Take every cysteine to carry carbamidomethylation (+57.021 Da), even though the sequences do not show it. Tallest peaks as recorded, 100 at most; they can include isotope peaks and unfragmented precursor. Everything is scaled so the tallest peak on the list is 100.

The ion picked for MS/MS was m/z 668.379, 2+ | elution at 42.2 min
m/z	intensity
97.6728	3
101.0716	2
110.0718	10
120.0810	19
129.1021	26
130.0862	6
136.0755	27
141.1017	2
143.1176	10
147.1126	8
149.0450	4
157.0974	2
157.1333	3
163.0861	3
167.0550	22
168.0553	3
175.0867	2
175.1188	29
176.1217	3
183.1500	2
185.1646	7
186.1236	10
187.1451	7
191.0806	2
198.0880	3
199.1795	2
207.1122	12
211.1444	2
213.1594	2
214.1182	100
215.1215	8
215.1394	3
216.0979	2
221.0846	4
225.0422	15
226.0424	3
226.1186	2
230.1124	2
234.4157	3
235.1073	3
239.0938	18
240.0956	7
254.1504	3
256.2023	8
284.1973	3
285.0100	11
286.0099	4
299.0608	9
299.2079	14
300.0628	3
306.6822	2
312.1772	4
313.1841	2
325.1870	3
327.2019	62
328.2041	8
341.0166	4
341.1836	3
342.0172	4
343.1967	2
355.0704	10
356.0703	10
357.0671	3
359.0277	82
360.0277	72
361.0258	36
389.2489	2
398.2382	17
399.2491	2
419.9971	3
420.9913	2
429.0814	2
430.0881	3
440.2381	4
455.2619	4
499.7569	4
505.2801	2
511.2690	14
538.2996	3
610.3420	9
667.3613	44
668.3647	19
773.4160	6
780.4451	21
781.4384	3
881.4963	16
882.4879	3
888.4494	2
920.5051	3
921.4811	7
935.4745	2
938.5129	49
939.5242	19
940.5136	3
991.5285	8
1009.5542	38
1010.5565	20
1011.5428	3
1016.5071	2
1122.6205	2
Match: (+43.01)-GLLAGTLGVAQHR
How sure: 0.99
Modifications: carbamylation on the N-terminus
Molecular formula: C57H98N20O17
Theoretical neutral mass: 1334.7419 Da
Matched intensity: 48%
Bonds covered: 10 of 12
Source protein: 2-(3-amino-3-carboxypropyl)histidine synthase subunit 2 (DPH2, Q9BQC3)
Protein positions: 285-297
Precursor neutral mass: 1334.743 Da
Ion assignments: [(101.0716, "imm(Q)"), (110.0718, "imm(H)"), (129.1021, "internal GV-CO"), (157.0974, "internal GV"), (175.1188, "y1+"), (176.1217, "y1+ 13C"), (186.1236, "a2+"), (187.1451, "internal TL-CO"), (214.1182, "b2+"), (215.1215, "b2+ 13C"), (215.1394, "internal TL"), (230.1124, "internal AGT"), (299.2079, "a3+"), (312.1772, "y2+"), (327.2019, "b3+"), (328.2041, "b3+ 13C"), (343.1967, "internal LAGT"), (398.2382, "b4+"), (440.2381, "y3+"), (455.2619, "b5+"), (505.2801, "y10++"), (511.2690, "y4+"), (538.2996, "b6-H2O+"), (610.3420, "y5+"), (780.4451, "y7+"), (881.4963, "y8+"), (920.5051, "y9-H2O+"), (921.4811, "y9-NH3+"), (938.5129, "y9+"), (939.5242, "y9+ 13C"), (991.5285, "y10-H2O+"), (1009.5542, "y10+"), (1010.5565, "y10+ 13C"), (1122.6205, "y11+")]

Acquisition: The sample was sourced from Homo sapiens. Sample conditions: material: lung tissue; clinical group: lung squamous cell carcinoma tumor; method: label-free LC-MS/MS, Q Exactive, basic reversed-phase fractionation; fraction: bRPLC fraction 08. Acquired with HCD fragmentation.